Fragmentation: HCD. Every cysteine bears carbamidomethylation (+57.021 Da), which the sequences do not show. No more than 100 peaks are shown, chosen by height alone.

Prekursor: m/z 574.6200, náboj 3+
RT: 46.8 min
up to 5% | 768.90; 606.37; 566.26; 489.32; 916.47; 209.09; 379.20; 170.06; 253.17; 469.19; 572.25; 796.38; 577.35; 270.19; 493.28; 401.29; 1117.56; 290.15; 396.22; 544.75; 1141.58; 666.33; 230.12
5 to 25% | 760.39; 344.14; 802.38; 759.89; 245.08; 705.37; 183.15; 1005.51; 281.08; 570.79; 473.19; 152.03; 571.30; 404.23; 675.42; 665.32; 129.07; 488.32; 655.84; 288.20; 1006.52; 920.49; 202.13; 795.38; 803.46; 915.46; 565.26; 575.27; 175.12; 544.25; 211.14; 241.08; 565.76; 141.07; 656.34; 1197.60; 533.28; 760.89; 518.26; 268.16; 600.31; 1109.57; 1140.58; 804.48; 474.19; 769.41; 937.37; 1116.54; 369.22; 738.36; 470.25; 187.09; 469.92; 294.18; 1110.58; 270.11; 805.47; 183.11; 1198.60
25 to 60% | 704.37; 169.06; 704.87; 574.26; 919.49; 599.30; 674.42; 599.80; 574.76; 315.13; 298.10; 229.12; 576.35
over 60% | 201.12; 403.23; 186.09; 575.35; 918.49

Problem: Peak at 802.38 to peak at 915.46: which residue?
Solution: Difference 113.08, in line with leucine or isoleucine (L/I) (residue mass 113.08).

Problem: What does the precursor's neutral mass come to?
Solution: 1720.838 Da, where the mass equals 3 times (m/z − 1.00728).

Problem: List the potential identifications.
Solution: GQEPLGPGALHFDLRD
ID confidence: 0.90
Other contenders: n/a

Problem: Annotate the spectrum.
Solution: 129.07 (int. GA); 169.06 (b2-NH3); 170.06 (b2-NH3 13C); 183.15 (int. PL-CO); 186.09 (b2); 187.09 (b2 13C); 201.12 (int. DL-CO); 202.13 (int. DL-CO 13C); 211.14 (int. PL); 229.12 (int. DL); 230.12 (int. DL 13C); 268.16 (int. PLG); 270.19 (int. LR); 290.15 (y2); 298.10 (b3-NH3); 315.13 (b3); 403.23 (y3); 404.23 (y3 13C); 469.92 (y13 3+); 470.25 (y13 3+ 13C); 493.28 (int. PLGPGA); 518.26 (y4); 565.26 (b6-NH3); 566.26 (b6-NH3 13C); 570.79 (y10 2+); 571.30 (y10 2+ 13C); 599.30 (y11 2+); 599.80 (y11 2+ 13C); 600.31 (y11 2+ 13C2); 655.84 (y12 2+); 656.34 (y12 2+ 13C); 665.32 (y5); 666.33 (y5 13C); 704.37 (y13 2+); 704.87 (y13 2+ 13C); 705.37 (y13 2+ 13C2); 759.89 (y14-H2O 2+); 760.39 (y14-H2O 2+ 13C); 760.89 (y14-H2O 2+ 13C2); 768.90 (y14 2+); 802.38 (y6); 915.46 (y7); 916.47 (y7 13C); 1140.58 (y10); 1141.58 (y10 13C); 1197.60 (y11); 1198.60 (y11 13C)